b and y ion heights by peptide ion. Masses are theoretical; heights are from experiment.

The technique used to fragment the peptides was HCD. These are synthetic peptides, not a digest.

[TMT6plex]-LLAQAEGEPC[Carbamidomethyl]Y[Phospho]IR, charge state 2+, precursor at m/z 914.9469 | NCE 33
<pre>
175.119;37 y1
288.203;7 y2
343.254;92 b1
456.338;70 b2
527.375;51 b3
655.434;42 b4
726.471;28 b5
788.316;100 y5
855.514;40 b6
912.535;17 b7
917.359;7 y6
974.380;47 y7
1041.578;79 b8
1103.423;12 y8
1174.460;29 y9
1373.556;31 y11
1486.640;26 y12
1654.775;7 b12
</pre>

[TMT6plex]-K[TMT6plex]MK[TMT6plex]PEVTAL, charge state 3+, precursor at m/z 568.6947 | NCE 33
<pre>
132.102;40 y1
203.139;52 y2
294.218;16 b1^2
304.187;12 y3
359.738;12 b2^2
538.367;100 b3^2
629.350;16 y6
651.415;48 b5^2
700.949;52 b6^2
751.473;64 b7^2
786.991;36 b8^2
</pre>

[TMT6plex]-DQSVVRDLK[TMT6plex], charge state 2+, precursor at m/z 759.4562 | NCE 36
<pre>
345.197;22 b1
376.276;33 y1
473.256;4 b2
489.360;27 y2
515.280;7 b7^2
523.332;2 y7^2
571.822;3 b8^2
587.361;100 y8^2
604.387;6 y3
659.356;7 b4
758.425;6 b5
914.526;3 b6
958.625;3 y6
1029.553;17 b7
1045.657;5 y7
1142.637;6 b8
1173.715;13 y8
</pre>

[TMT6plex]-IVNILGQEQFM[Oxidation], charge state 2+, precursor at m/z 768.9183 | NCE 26
<pre>
166.053;33 y1
313.122;84 y2
343.254;4 b1
441.180;12 y3
442.323;8 b2
556.366;12 b3
570.223;6 y4
669.450;47 b4
698.281;3 y5
755.303;12 y6
782.534;100 b5
839.555;29 b6
868.387;7 y7
967.614;58 b7
981.471;1 y8
1096.656;58 b8
1224.715;82 b9
1371.783;21 b10
</pre>

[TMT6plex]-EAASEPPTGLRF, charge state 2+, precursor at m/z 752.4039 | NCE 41
<pre>
322.187;4 y2
359.213;44 b1
430.250;33 b2
435.271;2 y3
492.293;7 y4
501.287;38 b3
588.319;43 b4
593.341;2 y5
669.864;4 b11^2
690.393;9 y6
717.362;89 b5
787.446;100 y7
814.414;7 b6
916.489;2 y8
1003.521;6 y9
1012.515;1 b8
1069.536;2 b9
1074.558;7 y10
1145.595;15 y11
</pre>